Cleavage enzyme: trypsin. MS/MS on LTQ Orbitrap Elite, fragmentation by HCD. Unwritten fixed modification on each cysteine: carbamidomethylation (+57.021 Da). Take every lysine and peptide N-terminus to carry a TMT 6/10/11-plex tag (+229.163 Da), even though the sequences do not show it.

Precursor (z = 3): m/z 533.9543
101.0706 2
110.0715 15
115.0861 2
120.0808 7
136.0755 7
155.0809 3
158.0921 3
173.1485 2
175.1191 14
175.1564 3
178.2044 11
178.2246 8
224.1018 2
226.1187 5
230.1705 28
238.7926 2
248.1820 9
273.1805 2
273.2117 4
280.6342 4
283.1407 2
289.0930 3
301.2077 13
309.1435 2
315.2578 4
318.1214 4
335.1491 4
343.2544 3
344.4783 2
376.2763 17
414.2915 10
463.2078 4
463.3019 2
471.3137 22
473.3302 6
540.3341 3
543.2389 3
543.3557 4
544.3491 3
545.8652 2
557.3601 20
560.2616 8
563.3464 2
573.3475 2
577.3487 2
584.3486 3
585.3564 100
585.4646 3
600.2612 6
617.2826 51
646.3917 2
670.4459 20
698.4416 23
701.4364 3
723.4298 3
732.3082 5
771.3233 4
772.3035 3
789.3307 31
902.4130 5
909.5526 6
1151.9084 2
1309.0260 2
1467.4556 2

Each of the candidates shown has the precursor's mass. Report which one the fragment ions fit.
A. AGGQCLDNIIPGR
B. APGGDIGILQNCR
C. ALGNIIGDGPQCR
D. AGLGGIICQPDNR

Answer C: ALGNIIGDGPQCR.

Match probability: 99%
Matched peaks: [(585.3564, "b4"), (617.2826, "y5"), (789.3307, "y7"), (230.1705, "whole tag"), (698.4416, "b5"), (471.3137, "b3"), (557.3601, "a4"), (670.4459, "a5"), (175.1191, "y1"), (301.2077, "b1"), (414.2915, "b2"), (560.2616, "y4"), (600.2612, "y5-NH3"), (902.4130, "y8"), (226.1187, "PQ internal"), (732.3082, "y6"), (318.1214, "y2-NH3"), (771.3233, "y7-H2O"), (463.2078, "y3"), (273.2117, "a1"), (280.6342, "y4++"), (335.1491, "y2"), (158.0921, "y1-NH3"), (772.3035, "y7-NH3"), (543.2389, "y4-NH3"), (155.0809, "GP internal"), (283.1407, "GPQ internal"), (101.0706, "Q immonium"), (309.1435, "y5++")]